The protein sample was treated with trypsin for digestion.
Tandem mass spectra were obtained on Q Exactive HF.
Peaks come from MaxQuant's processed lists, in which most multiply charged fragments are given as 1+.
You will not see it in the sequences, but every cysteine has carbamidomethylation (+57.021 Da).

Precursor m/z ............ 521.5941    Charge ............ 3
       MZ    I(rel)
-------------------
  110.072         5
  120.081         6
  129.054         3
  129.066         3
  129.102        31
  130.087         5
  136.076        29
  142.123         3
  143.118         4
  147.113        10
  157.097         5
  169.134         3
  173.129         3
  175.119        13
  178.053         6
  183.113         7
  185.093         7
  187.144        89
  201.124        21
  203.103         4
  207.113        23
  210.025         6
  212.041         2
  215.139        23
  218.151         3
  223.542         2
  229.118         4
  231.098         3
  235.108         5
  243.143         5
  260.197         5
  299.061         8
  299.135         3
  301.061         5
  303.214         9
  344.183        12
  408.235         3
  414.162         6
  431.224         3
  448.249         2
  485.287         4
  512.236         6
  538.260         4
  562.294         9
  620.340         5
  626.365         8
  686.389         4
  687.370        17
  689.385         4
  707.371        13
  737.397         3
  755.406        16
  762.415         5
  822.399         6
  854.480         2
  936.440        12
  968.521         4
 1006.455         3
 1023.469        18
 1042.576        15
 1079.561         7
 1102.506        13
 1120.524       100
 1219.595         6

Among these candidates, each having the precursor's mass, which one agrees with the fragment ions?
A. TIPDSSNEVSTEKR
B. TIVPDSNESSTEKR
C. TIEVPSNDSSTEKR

C, peptide TIEVPSNDSSTEKR.

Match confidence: firm
Fragment assignments: 157.097 = int. PS-CO; 175.119 = y1; 185.093 = int. PS; 187.144 = a2; 201.124 = int. EV-CO; 203.103 = int. TE-CO; 215.139 = b2; 229.118 = int. EV; 231.098 = int. TE; 299.135 = int. PSN; 303.214 = y2; 344.183 = b3; 414.162 = int. PSND; 512.236 = y9^2; 620.340 = y5; 707.371 = y6; 822.399 = y7; 936.440 = y8; 1006.455 = y9-NH3; 1023.469 = y9; 1102.506 = y10-H2O; 1120.524 = y10; 1219.595 = y11